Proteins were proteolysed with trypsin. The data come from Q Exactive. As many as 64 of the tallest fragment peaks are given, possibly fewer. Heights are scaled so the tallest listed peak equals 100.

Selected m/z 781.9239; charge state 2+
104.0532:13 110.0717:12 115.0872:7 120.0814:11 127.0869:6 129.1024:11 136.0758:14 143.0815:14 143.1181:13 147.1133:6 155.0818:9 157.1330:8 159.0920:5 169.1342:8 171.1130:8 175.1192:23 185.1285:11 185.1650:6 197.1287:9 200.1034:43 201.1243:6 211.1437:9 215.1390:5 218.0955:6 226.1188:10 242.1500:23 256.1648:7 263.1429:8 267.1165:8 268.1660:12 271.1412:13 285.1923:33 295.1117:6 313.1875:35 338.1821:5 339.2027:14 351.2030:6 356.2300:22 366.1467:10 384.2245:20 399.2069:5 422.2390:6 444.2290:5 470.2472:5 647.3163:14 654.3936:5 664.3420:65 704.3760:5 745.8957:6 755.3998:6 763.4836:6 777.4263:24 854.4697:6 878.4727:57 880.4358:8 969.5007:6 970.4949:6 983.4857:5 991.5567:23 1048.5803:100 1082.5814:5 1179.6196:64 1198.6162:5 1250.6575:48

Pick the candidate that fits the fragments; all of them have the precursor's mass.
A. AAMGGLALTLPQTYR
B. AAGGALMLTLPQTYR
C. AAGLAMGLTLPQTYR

Choice C, AAGLAMGLTLPQTYR.

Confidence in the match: 99%
Annotated peaks:
- imm M, 104.0532
- a2, 115.0872
- imm Y, 136.0758
- b2, 143.0815
- int GL-CO, 143.1181
- int LA-CO, 157.1330
- int GL, 171.1130
- y1, 175.1192
- int LA, 185.1285
- int LT-H2O, 197.1287
- b3, 200.1034
- int LP, 211.1437
- int LT, 215.1390
- int PQ, 226.1188
- int AGL, 242.1500
- a4, 285.1923
- b4, 313.1875
- y2, 338.1821
- int LPQ, 339.2027
- a5, 356.2300
- b5, 384.2245
- y5-NH3, 647.3163
- y5, 664.3420
- y6, 777.4263
- y7, 878.4727
- y8, 991.5567
- y9, 1048.5803
- y10, 1179.6196
- y11, 1250.6575